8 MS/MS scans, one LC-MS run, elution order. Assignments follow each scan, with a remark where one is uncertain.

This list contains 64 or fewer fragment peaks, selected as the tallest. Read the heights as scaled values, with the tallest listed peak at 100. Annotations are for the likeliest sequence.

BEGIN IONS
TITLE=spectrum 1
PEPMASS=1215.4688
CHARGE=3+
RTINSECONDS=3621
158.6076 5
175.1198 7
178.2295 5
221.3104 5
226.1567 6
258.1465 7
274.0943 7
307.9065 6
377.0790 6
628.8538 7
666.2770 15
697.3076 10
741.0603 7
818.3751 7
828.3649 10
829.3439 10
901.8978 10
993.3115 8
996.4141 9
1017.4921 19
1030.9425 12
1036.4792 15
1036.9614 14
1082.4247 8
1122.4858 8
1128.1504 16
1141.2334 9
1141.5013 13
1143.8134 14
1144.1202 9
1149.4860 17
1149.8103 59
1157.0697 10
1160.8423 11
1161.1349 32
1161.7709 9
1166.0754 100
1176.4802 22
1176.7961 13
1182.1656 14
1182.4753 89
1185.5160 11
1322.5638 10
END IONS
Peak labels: {"666.2770": "y5", "829.3439": "y6 +Y", "1185.5160": "y9 +ENL", "1322.5638": "y10 +H", "697.3076": "y11²⁺ +A", "828.3649": "y13²⁺ +FD", "901.8978": "y14²⁺ +F", "1030.9425": "y16²⁺ +EE", "818.3751": "b7", "258.1465": "y2-H2O"}
Candidate sequences:
* M[Oxidation]QSIARDS[Phospho]DEGS[Phospho]EEEFFDAHENLYC[Carbamidomethyl]TEEK picked at isotope +2 | 40%
* M[Oxidation]QS[Phospho]IARDS[Phospho]DEGSEEEFFDAHENLYC[Carbamidomethyl]TEEK picked at isotope +2 | 30%
* M[Oxidation]QS[Phospho]IARDSDEGS[Phospho]EEEFFDAHENLYC[Carbamidomethyl]TEEK picked at isotope +2 | 20%
These differ only in where the modification sits.
Neutral mass: 3643.385 Da (M+2 peak)

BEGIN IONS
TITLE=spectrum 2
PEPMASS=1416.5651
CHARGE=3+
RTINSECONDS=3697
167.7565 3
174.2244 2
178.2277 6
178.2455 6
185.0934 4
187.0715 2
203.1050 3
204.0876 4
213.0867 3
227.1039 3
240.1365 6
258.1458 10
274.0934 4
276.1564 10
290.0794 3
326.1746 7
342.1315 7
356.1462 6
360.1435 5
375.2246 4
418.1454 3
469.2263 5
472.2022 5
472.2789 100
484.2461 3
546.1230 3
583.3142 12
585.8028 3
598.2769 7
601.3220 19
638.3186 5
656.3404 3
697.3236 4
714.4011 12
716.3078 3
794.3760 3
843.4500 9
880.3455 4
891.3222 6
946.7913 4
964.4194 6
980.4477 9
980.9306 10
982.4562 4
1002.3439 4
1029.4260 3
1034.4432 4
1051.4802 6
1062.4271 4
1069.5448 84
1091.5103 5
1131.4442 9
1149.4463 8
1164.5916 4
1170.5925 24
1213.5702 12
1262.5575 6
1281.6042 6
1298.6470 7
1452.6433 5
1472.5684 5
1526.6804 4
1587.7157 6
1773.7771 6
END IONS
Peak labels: {"276.1564": "y2 +EK", "375.2246": "y3 +V", "472.2789": "y4 +P", "601.3220": "y5 +E", "714.4011": "y6 +L", "843.4500": "y7 +E", "1069.5448": "y9 +PE", "1170.5925": "y10 +T", "585.8028": "y10²⁺", "1298.6470": "y11 +Q", "1587.7157": "y13 +C[Carbamidomethyl]E", "794.3760": "y13²⁺", "1773.7771": "y15 +GE", "360.1435": "b3 +ETE", "258.1458": "y2-H2O", "583.3142": "y5-H2O", "1281.6042": "y11-NH3", "213.0867": "b2-H2O", "342.1315": "b3-H2O", "880.3455": "b8-H3PO4", "203.1050": "a2", "187.0715": "EG internal", "227.1039": "PE internal", "290.0794": "EC[Carbamidomethyl] internal", "326.1746": "EPV internal", "356.1462": "PEE internal", "598.2769": "PEELE internal"}
Candidate sequences:
* ETEVS[Phospho]KGS[Phospho]AES[Phospho]PDEGITTTEGEGEC[Carbamidomethyl]EQTPEELEPVEK | 25%
* ETEVS[Phospho]KGSAES[Phospho]PDEGIT[Phospho]TTEGEGEC[Carbamidomethyl]EQTPEELEPVEK | 10%
* ETEVS[Phospho]KGSAES[Phospho]PDEGITTT[Phospho]EGEGEC[Carbamidomethyl]EQTPEELEPVEK | 10%
* ETEVS[Phospho]KGSAES[Phospho]PDEGITT[Phospho]TEGEGEC[Carbamidomethyl]EQTPEELEPVEK | 10%
These differ only in where the modification sits.
Neutral mass: 4246.673 Da

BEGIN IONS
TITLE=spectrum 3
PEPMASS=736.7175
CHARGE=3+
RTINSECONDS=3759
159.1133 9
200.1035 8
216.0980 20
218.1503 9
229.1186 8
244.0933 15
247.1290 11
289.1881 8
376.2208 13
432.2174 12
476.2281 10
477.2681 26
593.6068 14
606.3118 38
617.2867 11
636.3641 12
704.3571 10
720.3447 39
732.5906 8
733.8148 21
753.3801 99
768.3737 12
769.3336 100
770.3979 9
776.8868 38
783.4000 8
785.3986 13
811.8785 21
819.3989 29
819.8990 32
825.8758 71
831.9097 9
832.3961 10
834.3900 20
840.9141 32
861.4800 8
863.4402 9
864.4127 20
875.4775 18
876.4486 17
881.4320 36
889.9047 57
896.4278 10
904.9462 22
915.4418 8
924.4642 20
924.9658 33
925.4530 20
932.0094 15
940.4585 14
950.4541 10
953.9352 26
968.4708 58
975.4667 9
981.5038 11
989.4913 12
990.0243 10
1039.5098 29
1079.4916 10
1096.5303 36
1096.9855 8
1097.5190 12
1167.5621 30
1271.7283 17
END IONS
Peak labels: {"247.1290": "y2 +DL", "819.3989": "b16²⁺", "924.4642": "b18²⁺ +PL", "229.1186": "y2-H2O", "770.3979": "b16-H3PO4²⁺", "875.4775": "b18-H3PO4²⁺", "915.4418": "b18-H2O²⁺", "932.0094": "b19-H3PO4²⁺", "819.8990": "b16²⁺ M+1", "924.9658": "b18²⁺ M+1"}
Candidate sequences:
* GPAS[Phospho]PTRPAAPRPTEAPLLDL picked at isotope +1 | 50%
Neutral mass: 2207.131 Da (M+1 peak)

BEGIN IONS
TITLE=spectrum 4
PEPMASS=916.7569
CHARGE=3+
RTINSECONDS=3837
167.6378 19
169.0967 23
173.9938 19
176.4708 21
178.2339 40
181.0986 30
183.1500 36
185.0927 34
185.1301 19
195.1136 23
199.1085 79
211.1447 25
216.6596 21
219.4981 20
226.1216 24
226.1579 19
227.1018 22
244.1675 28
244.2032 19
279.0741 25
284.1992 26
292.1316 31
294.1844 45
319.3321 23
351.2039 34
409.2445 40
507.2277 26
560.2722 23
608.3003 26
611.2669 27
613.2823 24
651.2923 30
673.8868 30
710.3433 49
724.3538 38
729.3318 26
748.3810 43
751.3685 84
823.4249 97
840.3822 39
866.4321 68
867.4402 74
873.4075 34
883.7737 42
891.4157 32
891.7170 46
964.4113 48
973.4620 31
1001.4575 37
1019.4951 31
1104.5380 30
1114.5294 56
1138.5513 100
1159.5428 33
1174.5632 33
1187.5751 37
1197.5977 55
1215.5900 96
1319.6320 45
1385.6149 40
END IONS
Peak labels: {"507.2277": "y4", "964.4113": "y9", "211.1447": "b2 +LP", "409.2445": "b4 +PT", "724.3538": "b7 +EGE", "823.4249": "b8 +V", "1114.5294": "b10 +YQ", "1215.5900": "b11 +T", "199.1085": "y2-H3PO4", "279.0741": "y2-H2O", "866.4321": "y9-H3PO4", "1197.5977": "b11-H2O", "183.1500": "a2", "883.7737": "parent-H3PO4³⁺", "226.1216": "PGA internal", "611.2669": "PPTEGE internal", "613.2823": "PTEGEV internal", "867.4402": "y9-H3PO4 M+1"}
Candidate sequences:
* LPPTEGEVYQTPGAGQGTPESSGPLT[Phospho]P picked at isotope +1 | 80%
* LPPTEGEVYQTPGAGQ[Deamidated]GTPESSGPLT[Phospho]P | 5%
The extra dalton could be deamidation or an isotope peak.
Neutral mass: 2747.249 Da (M+1 peak)

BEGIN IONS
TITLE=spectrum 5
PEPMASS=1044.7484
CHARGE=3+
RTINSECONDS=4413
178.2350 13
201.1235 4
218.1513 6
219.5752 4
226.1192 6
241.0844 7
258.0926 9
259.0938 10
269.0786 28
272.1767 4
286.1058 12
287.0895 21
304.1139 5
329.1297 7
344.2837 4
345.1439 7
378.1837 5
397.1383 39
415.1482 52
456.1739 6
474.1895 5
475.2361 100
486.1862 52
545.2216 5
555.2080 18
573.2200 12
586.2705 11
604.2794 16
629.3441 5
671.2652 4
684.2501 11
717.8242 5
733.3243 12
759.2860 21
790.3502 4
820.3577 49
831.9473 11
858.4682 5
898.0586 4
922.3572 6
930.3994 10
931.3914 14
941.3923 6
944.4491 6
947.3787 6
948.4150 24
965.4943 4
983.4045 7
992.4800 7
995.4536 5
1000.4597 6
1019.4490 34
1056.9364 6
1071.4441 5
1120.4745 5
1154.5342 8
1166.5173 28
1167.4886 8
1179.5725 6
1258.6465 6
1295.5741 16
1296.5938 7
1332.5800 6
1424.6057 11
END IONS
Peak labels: {"218.1513": "y2 +AK", "378.1837": "y3 +C[Carbamidomethyl]", "475.2361": "y4 +P", "604.2794": "y5 +E", "733.3243": "y6 +E", "820.3577": "y7 +S", "948.4150": "y8 +Q", "1019.4490": "y9 +A", "1166.5173": "y10 +F", "1295.5741": "y11 +E", "1424.6057": "y12 +E", "201.1235": "y2-NH3", "586.2705": "y5-H2O", "930.3994": "y8-H2O", "931.3914": "y8-NH3", "983.4045": "y17-H2O²⁺", "1167.4886": "y20-NH3²⁺", "241.0844": "EE-H2O internal", "258.0926": "PC[Carbamidomethyl] internal", "259.0938": "EE internal", "329.1297": "PC[Carbamidomethyl]A internal", "345.1439": "SQE internal", "474.1895": "SQEE internal"}
Candidate sequences:
* GTQQAS[Phospho]EGYFSQSQEEEFAQSEEPC[Carbamidomethyl]AK | 25%
* GTQQASEGYFS[Phospho]QSQEEEFAQSEEPC[Carbamidomethyl]AK | 20%
* GT[Phospho]QQASEGYFSQSQEEEFAQSEEPC[Carbamidomethyl]AK | 20%
* GTQQASEGYFSQS[Phospho]QEEEFAQSEEPC[Carbamidomethyl]AK | 20%
These differ only in where the modification sits.
Neutral mass: 3131.223 Da

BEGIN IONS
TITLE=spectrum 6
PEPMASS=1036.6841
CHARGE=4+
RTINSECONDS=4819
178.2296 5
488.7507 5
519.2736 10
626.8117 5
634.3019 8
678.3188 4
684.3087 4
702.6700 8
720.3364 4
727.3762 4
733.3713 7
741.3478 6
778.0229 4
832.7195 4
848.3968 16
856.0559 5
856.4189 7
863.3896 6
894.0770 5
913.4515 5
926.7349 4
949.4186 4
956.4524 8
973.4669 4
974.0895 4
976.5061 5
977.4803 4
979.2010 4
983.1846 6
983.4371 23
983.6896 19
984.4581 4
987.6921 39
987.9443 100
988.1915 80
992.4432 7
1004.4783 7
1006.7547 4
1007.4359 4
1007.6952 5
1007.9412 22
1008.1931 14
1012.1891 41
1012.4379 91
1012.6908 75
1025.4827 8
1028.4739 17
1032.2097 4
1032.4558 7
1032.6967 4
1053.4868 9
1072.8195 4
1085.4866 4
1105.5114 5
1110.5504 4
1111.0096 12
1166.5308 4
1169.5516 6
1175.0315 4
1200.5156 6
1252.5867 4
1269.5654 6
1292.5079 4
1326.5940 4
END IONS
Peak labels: {"519.2736": "y4", "634.3019": "y5 +D", "733.3713": "y6 +V", "848.3968": "y7 +D", "976.5061": "y8 +K", "488.7507": "y8²⁺", "1105.5114": "y9 +E", "1252.5867": "y10 +F", "626.8117": "y10²⁺", "684.3087": "y11²⁺ +D", "956.4524": "y16²⁺", "1053.4868": "y18²⁺ +GH", "702.6700": "y18³⁺", "727.3762": "b6", "856.4189": "b7 +E", "913.4515": "b8 +G", "1028.4739": "b9 +N[Deamidated]", "1085.4866": "b10 +G", "1200.5156": "b11 +D"}
Candidate sequences:
* VVDRQEEGN[Deamidated]GDS[Phospho]GGS[Phospho]FQNGHAQLMTDFEKDVDLAC[Carbamidomethyl]R picked at isotope +1 | 85%
Modifications: deamidation on N9, phosphorylation on S12, phosphorylation on S15 and carbamidomethylation on C35 | Bonds covered: 16 of 35 | Neutral mass: 4142.707 Da (M+1 peak)

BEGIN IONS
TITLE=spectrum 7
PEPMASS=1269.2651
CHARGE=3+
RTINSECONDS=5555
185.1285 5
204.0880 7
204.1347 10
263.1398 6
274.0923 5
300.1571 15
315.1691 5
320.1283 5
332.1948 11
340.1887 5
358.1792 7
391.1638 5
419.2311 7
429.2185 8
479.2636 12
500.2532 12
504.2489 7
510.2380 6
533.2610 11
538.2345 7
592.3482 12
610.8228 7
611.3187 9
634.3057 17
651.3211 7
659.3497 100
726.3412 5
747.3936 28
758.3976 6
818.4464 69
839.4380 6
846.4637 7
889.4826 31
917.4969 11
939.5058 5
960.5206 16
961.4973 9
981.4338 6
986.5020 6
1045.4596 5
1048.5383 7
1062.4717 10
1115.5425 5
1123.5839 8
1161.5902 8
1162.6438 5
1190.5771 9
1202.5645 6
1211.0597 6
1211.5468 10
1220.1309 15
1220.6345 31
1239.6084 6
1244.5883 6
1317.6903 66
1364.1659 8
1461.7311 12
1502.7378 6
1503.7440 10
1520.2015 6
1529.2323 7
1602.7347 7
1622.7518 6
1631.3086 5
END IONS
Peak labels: {"204.1347": "y2 +GK", "332.1948": "y3 +Q", "479.2636": "y4 +F", "592.3482": "y5 +L", "818.4464": "y7 +PE", "889.4826": "y8 +A", "960.5206": "y9 +A", "1123.5839": "y10 +Y", "1220.6345": "y11 +P", "610.8228": "y11²⁺", "1317.6903": "y12 +P", "659.3497": "y12²⁺", "185.1285": "b2 +IA", "300.1571": "b3 +D", "504.2489": "b5 +FG", "651.3211": "b6 +F", "981.4338": "b9 +SNE", "315.1691": "y3-NH3", "1239.6084": "y23-H3PO4²⁺", "429.2185": "b4-H2O", "1211.5468": "b11-H2O", "320.1283": "DFG internal", "340.1887": "PEL internal", "358.1792": "PPY internal", "391.1638": "NEF internal", "500.2532": "PPYAA internal", "611.3187": "y11²⁺ M+1"}
Candidate sequences:
* IADFGFSNEFTVGNKLDT[Phospho]FC[Carbamidomethyl]GSPPYAAPELFQGK picked at isotope +1 | 60%
* IADFGFSNEFT[Phospho]VGN[Deamidated]KLDTFC[Carbamidomethyl]GSPPYAAPELFQGK | 15%
* IADFGFSNEFT[Phospho]VGNKLDTFC[Carbamidomethyl]GSPPYAAPELFQGK picked at isotope +1 | 10%
* IADFGFSNEFTVGNKLDTFC[Carbamidomethyl]GS[Phospho]PPYAAPELFQGK picked at isotope +1 | 10%
Neutral mass: 3804.773 Da (M+1 peak)

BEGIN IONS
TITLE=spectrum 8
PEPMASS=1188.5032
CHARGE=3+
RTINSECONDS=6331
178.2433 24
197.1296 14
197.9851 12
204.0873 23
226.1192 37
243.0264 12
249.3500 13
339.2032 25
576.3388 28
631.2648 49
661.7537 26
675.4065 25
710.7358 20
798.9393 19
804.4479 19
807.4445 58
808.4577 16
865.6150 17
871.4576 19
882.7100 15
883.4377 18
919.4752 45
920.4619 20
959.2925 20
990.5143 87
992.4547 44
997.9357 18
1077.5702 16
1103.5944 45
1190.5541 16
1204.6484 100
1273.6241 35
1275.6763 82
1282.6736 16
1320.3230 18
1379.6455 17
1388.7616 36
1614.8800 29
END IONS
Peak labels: {"576.3388": "y6", "675.4065": "y7 +V", "804.4479": "y8 +E", "919.4752": "y9 +D", "990.5143": "y10 +A", "1103.5944": "y11 +L", "1204.6484": "y12 +T", "1275.6763": "y13 +A", "1388.7616": "y14 +L", "807.4445": "y16²⁺ +PQ", "631.2648": "b5", "798.9393": "y16-NH3²⁺", "710.7358": "b12-H3PO4²⁺", "226.1192": "PQ internal", "339.2032": "PQL internal"}
Candidate sequences:
* HLS[Phospho]NVS[Phospho]S[Phospho]TGS[Phospho]IDMVDSPQLATLADEVSASLAK | 25%
* HLS[Phospho]NVSS[Phospho]T[Phospho]GS[Phospho]IDMVDSPQLATLADEVSASLAK | 15%
* HLS[Phospho]NVS[Phospho]ST[Phospho]GS[Phospho]IDMVDSPQLATLADEVSASLAK | 10%
* HLS[Phospho]NVS[Phospho]S[Phospho]T[Phospho]GSIDMVDSPQLATLADEVSASLAK | 10%
These differ only in where the modification sits.
Neutral mass: 3562.488 Da

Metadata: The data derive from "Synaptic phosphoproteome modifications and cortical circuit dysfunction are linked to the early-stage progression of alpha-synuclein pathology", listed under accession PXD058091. The material is from Mus musculus. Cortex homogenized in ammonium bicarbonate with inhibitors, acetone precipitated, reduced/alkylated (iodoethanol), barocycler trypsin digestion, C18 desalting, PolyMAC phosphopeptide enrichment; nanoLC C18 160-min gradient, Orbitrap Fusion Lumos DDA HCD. Sample details: strain: C57; material: sensorimotor cortex homogenate; treatment: alpha-synuclein preformed fibrils; time: 3 months post-injection; extract: phosphopeptide enrichment (PolyMAC). Protein digestion was performed with trypsin. Peptides were fragmented with HCD and the spectra were recorded on Orbitrap Fusion Lumos.